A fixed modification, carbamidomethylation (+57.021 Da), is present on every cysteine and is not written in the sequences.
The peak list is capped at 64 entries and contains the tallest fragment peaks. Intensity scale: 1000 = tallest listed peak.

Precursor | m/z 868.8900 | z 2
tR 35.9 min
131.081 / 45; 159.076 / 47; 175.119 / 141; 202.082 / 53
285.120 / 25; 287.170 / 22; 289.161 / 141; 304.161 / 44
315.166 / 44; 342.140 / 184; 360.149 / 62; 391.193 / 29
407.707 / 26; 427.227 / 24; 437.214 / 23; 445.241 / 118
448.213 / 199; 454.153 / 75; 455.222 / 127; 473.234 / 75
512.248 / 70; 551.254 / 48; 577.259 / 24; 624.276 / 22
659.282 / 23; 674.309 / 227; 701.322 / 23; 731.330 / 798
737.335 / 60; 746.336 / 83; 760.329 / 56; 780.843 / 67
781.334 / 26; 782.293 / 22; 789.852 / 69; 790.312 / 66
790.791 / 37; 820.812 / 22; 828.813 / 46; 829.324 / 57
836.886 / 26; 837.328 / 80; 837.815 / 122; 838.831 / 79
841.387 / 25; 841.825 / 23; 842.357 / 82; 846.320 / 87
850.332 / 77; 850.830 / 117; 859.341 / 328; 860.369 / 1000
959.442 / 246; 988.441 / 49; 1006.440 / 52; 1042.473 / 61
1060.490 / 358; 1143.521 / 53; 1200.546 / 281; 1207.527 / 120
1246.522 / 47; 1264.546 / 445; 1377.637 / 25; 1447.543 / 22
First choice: SASGGLGM[Oxidation]TVEGPEGSER
Estimated probability: 99%
Modified residues: oxidation on M8
Molecular formula: C68H113N21O30S
Theoretical neutral mass: 1735.7683 Da
Error: -1.6 ppm
Explained intensity: 77%
Organism: Homo sapiens
Measured neutral mass: 1735.765 Da
Order not shown by the fragments: S1-A2
Peaks accounted for: y1 175.119; y2 304.161; y3 391.193; y4 448.213; y5 577.259; y6 674.309; y7 731.330; y8 860.369; y9 959.442; y10 1060.490; y11 1207.527; y12 1264.546; y13 1377.637; y15^2 746.336; y16^2 789.852; b2 159.076; b5 360.149; b6 473.234; b11 1006.440; y8-H2O 842.357; y10-H2O 1042.473; y11-CH4SO 1143.521; y12-CH4SO 1200.546; y12-H2O 1246.522; y15-H2O^2 737.335; y16-H2O^2 780.843; y16-NH3^2 781.334; b4-H2O 285.120; b5-H2O 342.140; b6-H2O 455.222; b7-H2O 512.248; b8-H2O 659.282; b9-H2O 760.329; b11-H2O 988.441; a2 131.081; a6 445.241; precursor-CH4SO^2 836.886; int SGG 202.082; int SGGL 315.166

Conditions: The sample comes from Homo sapiens. Fragmentation method: HCD.